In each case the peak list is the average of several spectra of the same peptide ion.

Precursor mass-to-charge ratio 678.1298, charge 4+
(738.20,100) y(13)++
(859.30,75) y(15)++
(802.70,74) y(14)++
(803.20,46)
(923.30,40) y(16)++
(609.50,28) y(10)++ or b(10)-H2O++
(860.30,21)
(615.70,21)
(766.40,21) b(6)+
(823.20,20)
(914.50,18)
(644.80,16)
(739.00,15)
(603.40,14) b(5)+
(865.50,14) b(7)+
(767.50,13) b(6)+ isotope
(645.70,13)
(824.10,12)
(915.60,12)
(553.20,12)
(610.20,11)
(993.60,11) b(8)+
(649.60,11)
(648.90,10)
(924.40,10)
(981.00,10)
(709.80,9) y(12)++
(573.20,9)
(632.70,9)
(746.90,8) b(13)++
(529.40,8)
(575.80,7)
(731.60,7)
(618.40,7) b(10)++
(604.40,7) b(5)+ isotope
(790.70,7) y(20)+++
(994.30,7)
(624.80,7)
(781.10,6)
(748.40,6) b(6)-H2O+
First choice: DKPYVYVQLEGEAIRPLLDHILK
Certainty: very strong
Chemical formula: C126H201N31O35
Theoretical neutral mass: 2708.4901 Da
Protein: Splicing factor saf5 (saf5, O13777)
Position in protein: 89-111
Taxon: Schizosaccharomyces pombe
Residues the ladder does not order: D1-P3, Y4-V5, E12-A13, I14-K23

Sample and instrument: This one is from Schizosaccharomyces pombe. Precursors were fragmented using CID. Low-resolution MS/MS; allow 0.5 m/z on fragment masses.